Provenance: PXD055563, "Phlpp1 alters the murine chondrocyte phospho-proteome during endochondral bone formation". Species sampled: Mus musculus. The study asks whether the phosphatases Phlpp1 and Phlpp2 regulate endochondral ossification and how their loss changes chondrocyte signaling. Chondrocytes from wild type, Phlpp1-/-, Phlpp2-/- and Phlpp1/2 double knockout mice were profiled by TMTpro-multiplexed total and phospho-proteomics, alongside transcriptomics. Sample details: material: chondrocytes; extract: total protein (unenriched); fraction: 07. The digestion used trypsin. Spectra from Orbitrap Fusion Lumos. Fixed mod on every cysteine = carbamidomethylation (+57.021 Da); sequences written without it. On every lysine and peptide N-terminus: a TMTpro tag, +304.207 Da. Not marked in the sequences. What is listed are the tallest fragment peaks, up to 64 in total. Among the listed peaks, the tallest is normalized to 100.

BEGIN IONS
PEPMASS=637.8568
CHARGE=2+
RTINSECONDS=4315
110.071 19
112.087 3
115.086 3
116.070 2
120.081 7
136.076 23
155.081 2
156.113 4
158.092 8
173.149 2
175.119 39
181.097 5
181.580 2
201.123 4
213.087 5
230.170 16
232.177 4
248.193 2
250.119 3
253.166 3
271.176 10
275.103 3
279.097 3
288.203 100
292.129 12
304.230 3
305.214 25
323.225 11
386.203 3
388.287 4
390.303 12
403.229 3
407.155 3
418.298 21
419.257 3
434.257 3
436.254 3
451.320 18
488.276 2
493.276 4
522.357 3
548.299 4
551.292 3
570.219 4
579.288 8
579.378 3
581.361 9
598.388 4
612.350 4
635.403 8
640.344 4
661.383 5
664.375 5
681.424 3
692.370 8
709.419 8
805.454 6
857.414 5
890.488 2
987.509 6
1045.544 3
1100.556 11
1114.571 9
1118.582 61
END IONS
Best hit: IYQYDLR
Estimated probability: 98%
Elemental formula: C53[13C]7H92N12[15N]2O16 | Precursor mass error: -0.1 ppm | Intensity explained: 51% | Bonds covered: 6 of 6 | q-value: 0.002 | From protein: Protein NEDD1 (Nedd1, P33215) | Taxon: Mus musculus | Neutral mass: 1273.699 Da
Annotation: [(288.20, "y_2"), (175.12, "y_1"), (305.21, "cleaved tag"), (136.08, "imm Y"), (418.30, "b_1"), (390.30, "a_1"), (292.13, "int YQ"), (271.18, "y_2-NH3"), (581.36, "b_2"), (158.09, "y_1-NH3"), (709.42, "b_3"), (987.51, "b_5"), (857.41, "y_6"), (570.22, "int YQYD"), (386.20, "y_3-NH3"), (112.09, "imm R-NH3"), (681.42, "a_3"), (403.23, "y_3"), (279.10, "int YD"), (407.16, "int QYD")]